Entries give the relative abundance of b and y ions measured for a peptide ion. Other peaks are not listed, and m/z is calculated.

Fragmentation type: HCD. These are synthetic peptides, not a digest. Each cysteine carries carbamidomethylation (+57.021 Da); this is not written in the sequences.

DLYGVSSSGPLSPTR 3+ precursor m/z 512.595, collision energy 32
175.119 280 y_1
229.118 430 b_2
276.167 60 y_2
335.698 310 y_6++
373.219 529 y_3
392.182 70 b_3
449.203 230 b_4
460.251 999 y_4
494.757 50 y_10++
548.271 110 b_5
573.336 290 y_5
654.333 110 y_13++
670.388 390 y_6
710.875 40 y_14++
727.410 300 y_7
814.442 310 y_8
901.474 220 y_9
988.506 380 y_10

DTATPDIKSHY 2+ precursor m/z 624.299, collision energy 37
182.081 125 y_1
217.082 749 b_2
288.119 291 b_3
319.140 770 y_2
389.167 208 b_4
406.172 812 y_3
430.219 541 y_7++
480.743 62 y_8++
516.261 62 y_9++
534.267 500 y_4
647.351 541 y_5
762.378 333 y_6
842.425 21 b_8
859.431 999 y_7
960.479 104 y_8
1031.516 83 y_9

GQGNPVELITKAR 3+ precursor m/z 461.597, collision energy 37
175.119 170 y_1
186.087 340 b_2
238.153 50 y_4++
243.109 50 b_3
246.156 110 y_2
294.695 40 y_5++
351.237 50 y_6++
357.152 20 b_4
374.251 150 y_3
415.758 70 y_7++
465.293 70 y_8++
475.299 679 y_4
513.819 300 y_9++
588.383 519 y_5
599.351 20 y_11++
701.467 539 y_6
830.509 999 y_7
929.578 280 y_8
1026.631 140 y_9

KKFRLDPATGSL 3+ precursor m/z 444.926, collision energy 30
129.102 440 b_2++
132.102 999 y_1
219.134 420 y_2
257.197 20 b_2
276.155 50 y_3
394.742 280 b_6++
443.269 80 b_7++
478.787 430 b_8++
529.311 360 b_9++
545.293 30 y_6
557.822 839 b_10++
601.338 869 b_11++
788.478 340 b_6
956.568 80 b_8
1114.637 40 b_10

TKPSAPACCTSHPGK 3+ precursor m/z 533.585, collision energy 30
147.113 30 y_1
204.134 20 y_2
230.150 270 b_2
291.666 20 b_6++
301.187 380 y_3
438.246 20 y_4
473.697 30 y_8++
525.278 30 y_5
557.742 280 y_10++
593.261 180 y_11++
626.326 70 y_6
636.777 70 y_12++
653.362 30 b_7
685.303 999 y_13++
786.356 150 y_7
946.387 70 y_8
1017.424 60 y_9
1114.477 280 y_10
1185.514 20 y_11
1272.546 30 y_12

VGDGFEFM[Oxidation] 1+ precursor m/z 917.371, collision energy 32
157.097 40 b_2
166.053 849 y_1
272.124 90 b_3
313.122 999 y_2
329.146 100 b_4
442.164 90 y_3
476.214 110 b_5
589.233 70 y_4
605.257 140 b_6
646.254 30 y_5
752.325 50 b_7
818.303 50 y_7

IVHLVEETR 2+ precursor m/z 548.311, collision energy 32
175.119 70 y_1
213.160 40 b_2
276.167 70 y_2
317.164 10 y_5++
350.219 340 b_3
405.209 40 y_3
442.235 999 y_7++
463.303 60 b_4
491.769 120 y_8++
534.252 120 y_4
562.371 20 b_5
633.320 480 y_5
746.404 490 y_6
883.463 240 y_7
982.532 10 y_8

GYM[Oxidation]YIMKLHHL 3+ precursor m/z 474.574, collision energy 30
132.102 80 y_1
136.078 999 immonium Y
221.092 180 b_2
269.161 410 y_2
324.203 30 y_5++
368.127 120 b_3
389.723 90 y_6++
406.220 190 y_3
446.265 160 y_7++
519.304 140 y_4
527.797 350 y_8++
531.191 40 b_4
601.315 649 y_9++
647.399 140 y_5
778.439 330 y_6
891.523 140 y_7

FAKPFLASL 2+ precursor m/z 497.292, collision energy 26
132.102 380 y_1
219.113 100 b_2
219.134 979 y_2
290.171 90 y_3
347.208 20 b_3
352.710 30 b_6++
388.229 90 b_7++
431.745 100 b_8++
591.329 60 b_5
647.376 130 y_6
704.413 330 b_6
775.450 999 b_7
846.508 90 y_8
862.482 280 b_8

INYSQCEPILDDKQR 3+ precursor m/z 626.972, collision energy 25
175.119 20 y_1
216.140 10 y_3++
228.134 440 b_2
273.653 10 y_4++
303.178 20 y_2
331.167 10 y_5++
387.709 30 y_6++
391.198 80 b_3
431.272 40 y_3
478.230 20 b_4
492.777 140 y_8++
546.299 50 y_4
557.299 30 y_9++
606.288 20 b_5
637.314 250 y_10++
661.326 80 y_5
701.343 210 y_11++
744.859 689 y_12++
774.410 100 y_6
826.391 999 y_13++
883.412 470 y_14++
887.495 10 y_7
895.361 20 b_7
984.547 200 y_8
1113.590 30 y_9
1273.620 30 y_10

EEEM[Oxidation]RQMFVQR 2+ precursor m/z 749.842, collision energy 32
175.119 999 y_1
259.092 180 b_2
303.178 277 y_2
388.135 108 b_3
402.246 229 y_3
475.689 36 b_7++
482.761 108 y_7++
549.223 36 b_8++
549.314 337 y_4
556.279 541 y_8++
620.800 349 y_9++
680.355 169 y_5
685.321 433 y_10++
691.272 36 b_5
808.413 277 y_6
950.371 84 b_7
1097.439 84 b_8
1196.507 144 b_9
1324.566 156 b_10